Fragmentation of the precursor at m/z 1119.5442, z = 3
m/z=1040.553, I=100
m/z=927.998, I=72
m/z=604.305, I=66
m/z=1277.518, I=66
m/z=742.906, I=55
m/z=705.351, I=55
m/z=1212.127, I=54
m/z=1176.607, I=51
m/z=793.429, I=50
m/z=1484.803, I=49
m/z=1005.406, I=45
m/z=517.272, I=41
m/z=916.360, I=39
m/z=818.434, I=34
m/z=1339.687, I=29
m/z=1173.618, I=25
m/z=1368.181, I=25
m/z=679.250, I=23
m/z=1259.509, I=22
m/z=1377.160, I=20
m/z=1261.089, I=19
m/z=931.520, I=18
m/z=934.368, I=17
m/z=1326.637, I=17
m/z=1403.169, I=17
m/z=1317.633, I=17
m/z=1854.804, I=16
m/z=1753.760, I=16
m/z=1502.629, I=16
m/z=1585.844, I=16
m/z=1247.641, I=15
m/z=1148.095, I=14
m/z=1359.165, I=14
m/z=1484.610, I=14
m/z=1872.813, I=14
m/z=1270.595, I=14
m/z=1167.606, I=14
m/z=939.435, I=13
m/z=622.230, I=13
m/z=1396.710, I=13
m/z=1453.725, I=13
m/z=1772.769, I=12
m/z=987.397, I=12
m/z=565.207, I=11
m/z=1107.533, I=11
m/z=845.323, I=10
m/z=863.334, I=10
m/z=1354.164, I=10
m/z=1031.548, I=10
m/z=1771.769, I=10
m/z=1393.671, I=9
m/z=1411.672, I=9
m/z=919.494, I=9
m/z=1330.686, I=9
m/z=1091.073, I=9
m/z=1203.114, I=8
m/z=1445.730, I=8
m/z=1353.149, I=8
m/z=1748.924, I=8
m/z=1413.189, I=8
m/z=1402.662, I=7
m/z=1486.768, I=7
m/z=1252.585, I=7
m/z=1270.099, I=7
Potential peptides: unknown

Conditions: This sample is of Mus musculus origin. The protein sample was treated with trypsin for digestion. Setup: Orbitrap Fusion Lumos, CID.